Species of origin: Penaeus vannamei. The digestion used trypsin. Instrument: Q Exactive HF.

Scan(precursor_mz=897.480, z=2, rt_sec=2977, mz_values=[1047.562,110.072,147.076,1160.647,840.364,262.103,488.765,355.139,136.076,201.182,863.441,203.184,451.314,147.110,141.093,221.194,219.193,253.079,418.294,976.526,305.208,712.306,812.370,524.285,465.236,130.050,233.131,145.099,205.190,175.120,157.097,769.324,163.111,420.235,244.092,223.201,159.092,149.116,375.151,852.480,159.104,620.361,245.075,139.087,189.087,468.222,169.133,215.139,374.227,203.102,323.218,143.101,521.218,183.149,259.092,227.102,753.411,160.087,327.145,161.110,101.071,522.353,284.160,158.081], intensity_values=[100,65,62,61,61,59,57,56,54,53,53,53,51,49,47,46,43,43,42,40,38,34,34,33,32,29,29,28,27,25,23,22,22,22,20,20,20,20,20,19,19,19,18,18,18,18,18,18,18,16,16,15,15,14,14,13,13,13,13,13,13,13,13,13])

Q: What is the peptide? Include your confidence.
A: (itraq8)-LSDENLALITSADQ
Chance of being right: 99%

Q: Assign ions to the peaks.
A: {"101.071": "imm Q", "130.050": "y1-NH3", "147.076": "y1", "244.092": "y2-H2O", "245.075": "y2-NH3", "262.103": "y2", "375.151": "internal TSAD", "418.294": "b1", "521.218": "y5", "620.361": "b3", "863.441": "b5", "976.526": "b6", "1047.562": "b7", "1160.647": "b8"}